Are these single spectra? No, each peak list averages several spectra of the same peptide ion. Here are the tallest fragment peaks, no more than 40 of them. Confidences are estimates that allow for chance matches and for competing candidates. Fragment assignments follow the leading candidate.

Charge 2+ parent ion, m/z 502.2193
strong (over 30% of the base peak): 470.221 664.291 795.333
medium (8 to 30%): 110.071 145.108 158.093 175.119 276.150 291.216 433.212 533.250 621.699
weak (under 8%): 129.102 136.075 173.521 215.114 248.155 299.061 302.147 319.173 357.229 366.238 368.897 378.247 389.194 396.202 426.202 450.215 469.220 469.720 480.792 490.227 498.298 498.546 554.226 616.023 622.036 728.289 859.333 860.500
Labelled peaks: 145.108: whole tag | 158.093: y1-17 | 175.119: y1 | 215.114: y2-17 | 248.155: a1 | 276.150: b1 | 302.147: y3-17 | 319.173: y3 | 450.215: y4 | 470.221: prec-64^2 | 490.227: b3-64 | 554.226: b3 | 664.291: y6-64 | 728.289: y6
ID: [iTRAQ4plex]-MM[Oxidation]MMSGR 45% / [iTRAQ4plex]-MMM[Oxidation]MSGR 40%
Localization is not certain.

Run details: Organism: Plasmodium falciparum. Precursors were fragmented using HCD.